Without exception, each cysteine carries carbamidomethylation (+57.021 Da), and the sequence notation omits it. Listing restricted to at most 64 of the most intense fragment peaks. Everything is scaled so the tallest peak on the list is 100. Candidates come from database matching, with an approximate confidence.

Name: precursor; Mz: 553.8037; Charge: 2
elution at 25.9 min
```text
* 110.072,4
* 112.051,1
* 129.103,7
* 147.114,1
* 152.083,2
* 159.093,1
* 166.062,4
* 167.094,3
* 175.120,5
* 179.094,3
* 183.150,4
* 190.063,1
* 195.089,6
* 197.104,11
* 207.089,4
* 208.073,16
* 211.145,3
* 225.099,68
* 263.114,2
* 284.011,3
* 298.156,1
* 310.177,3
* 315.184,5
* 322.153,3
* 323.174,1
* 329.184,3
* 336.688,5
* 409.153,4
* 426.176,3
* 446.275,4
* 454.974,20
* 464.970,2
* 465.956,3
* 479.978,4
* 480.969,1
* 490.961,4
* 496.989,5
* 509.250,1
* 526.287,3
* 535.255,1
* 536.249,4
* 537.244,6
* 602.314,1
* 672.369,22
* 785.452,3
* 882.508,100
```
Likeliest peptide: SHPLPETAVR
ID confidence: 80%
Not ruled out: something unlisted (confidence 20%)
Fragment ions: 110.072 -> H immonium, 175.120 -> y1, 183.150 -> internal PL-CO, 197.104 -> a2, 207.089 -> b2-H2O, 211.145 -> internal PL, 225.099 -> b2, 322.153 -> b3, 336.688 -> y6(2+), 446.275 -> y4, 672.369 -> y6, 785.452 -> y7, 882.508 -> y8

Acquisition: Sample from Homo sapiens. Acquired with HCD fragmentation.